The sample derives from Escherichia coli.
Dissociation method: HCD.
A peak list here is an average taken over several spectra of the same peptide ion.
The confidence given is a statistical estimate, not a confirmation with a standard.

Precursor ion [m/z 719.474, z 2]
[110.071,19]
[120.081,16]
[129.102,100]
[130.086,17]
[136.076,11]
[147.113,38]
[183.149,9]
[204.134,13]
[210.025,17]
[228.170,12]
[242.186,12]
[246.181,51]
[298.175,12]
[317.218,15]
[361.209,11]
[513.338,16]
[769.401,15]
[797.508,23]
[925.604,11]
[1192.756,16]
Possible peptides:
  KLTAVKPIIIDVK [secure]
Mods: none | Chemical formula: C68H124N16O17 | Matched intensity: 71% | Cleavages seen: 6 of 12 | Order taken from the database: K1-L2, T3-V5, P7-I10
Fragment ions: y1-H2O = 129.102; y2 = 246.181; y1 = 147.113; y7 = 797.508; y1-NH3 = 130.086; b11 = 1192.756; b5 = 513.338; b2 = 242.186; y2-H2O = 228.170; y3 = 361.209; y8 = 925.604